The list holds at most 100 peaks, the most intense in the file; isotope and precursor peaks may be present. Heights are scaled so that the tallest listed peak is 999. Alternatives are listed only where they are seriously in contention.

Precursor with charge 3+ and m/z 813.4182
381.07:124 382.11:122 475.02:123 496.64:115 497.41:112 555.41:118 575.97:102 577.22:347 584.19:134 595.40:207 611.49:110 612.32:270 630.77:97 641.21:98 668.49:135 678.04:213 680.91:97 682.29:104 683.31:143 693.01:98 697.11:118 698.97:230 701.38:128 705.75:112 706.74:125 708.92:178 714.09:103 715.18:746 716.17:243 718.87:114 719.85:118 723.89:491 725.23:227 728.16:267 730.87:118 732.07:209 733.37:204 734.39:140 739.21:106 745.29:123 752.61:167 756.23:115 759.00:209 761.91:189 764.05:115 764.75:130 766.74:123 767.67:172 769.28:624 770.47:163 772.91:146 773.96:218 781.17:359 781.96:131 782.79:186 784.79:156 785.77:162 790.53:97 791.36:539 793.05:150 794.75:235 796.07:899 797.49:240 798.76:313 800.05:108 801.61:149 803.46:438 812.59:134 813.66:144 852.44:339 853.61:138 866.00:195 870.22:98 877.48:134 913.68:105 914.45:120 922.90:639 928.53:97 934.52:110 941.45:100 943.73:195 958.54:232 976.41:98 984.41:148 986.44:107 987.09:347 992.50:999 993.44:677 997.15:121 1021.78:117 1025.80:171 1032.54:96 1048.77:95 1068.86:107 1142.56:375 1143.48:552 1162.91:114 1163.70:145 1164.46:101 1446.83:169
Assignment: GPPGSAGAPGKDGLNGLP[+15.9949]GPIGP[+15.9949]P[+15.9949]GPR
Estimated confidence: very low, 15%
Next best: GPPGSAGAPGKDGLNGLP[+15.9949]GPIGPP[+15.9949]GP[+15.9949]R (very low, 15%)
Fragment ions under the best match: 555.41 y5, 612.32 y6, 725.23 y7, 922.90 y19^2+, 986.44 y21^2+, 1142.56 y25^2+, 877.48 b11, 577.22 b8-18 or y18-18^3+, 723.89 y15^2+ or b17^2+, 992.50 y10 or b12, 1446.83 y15 or b17

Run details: Conditions of this sample: organism: Homo sapiens; material: ancient dental calculus. Protease for the digest: trypsin. Fragment masses are of low resolution, good to about 0.5 m/z.